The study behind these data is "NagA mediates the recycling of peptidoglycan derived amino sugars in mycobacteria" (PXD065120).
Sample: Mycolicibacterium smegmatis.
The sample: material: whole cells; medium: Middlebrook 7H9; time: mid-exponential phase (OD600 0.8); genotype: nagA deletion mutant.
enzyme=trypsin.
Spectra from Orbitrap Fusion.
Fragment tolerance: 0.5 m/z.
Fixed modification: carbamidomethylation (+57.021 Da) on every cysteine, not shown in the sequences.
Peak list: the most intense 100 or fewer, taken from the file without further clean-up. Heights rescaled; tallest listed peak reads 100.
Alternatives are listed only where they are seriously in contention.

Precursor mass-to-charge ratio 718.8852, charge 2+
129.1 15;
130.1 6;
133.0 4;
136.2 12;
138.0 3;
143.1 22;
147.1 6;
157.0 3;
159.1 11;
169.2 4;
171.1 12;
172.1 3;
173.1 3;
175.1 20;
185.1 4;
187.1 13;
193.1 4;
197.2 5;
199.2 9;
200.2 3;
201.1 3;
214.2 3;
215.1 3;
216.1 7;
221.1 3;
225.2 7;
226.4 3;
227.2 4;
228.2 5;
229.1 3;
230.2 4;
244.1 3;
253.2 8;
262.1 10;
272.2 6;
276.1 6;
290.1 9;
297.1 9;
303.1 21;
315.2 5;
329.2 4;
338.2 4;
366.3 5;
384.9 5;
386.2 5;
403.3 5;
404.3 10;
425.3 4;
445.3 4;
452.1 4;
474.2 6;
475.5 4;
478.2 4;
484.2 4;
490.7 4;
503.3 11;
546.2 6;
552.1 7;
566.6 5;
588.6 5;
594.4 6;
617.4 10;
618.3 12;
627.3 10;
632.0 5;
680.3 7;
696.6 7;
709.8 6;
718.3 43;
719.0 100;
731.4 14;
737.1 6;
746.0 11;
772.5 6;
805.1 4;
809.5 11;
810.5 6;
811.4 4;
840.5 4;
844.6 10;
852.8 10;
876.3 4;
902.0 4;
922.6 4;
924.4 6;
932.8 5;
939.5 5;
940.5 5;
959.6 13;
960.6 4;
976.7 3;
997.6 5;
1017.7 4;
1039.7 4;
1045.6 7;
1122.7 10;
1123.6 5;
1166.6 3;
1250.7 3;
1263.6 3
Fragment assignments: 147.1 -> y1 +K, 276.1 -> y2 +E, 404.3 -> y3 +K, 503.3 -> y4 +V, 618.3 -> y5 +D, 731.4 -> y6 +I, 366.3 -> y6(2+), 844.6 -> y7 +I, 959.6 -> y8 +D, 1122.7 -> y9 +Y, 1250.7 -> y10 +Q, 187.1 -> b2 +VS, 315.2 -> b3 +Q, 478.2 -> b4 +Y, 129.1 -> y1-18, 386.2 -> y3-18, 169.2 -> b2-18, 297.1 -> b3-18, 159.1 -> a2, 709.8 -> prec-18(2+), 136.2 -> imm Y, 960.6 -> y8 13C, 1123.6 -> y9 13C
Match: VSQYDIIDVKEK (0.99)
Backbone bonds with an ion: 10 of 11; Residues whose order the peaks leave open: V1-S2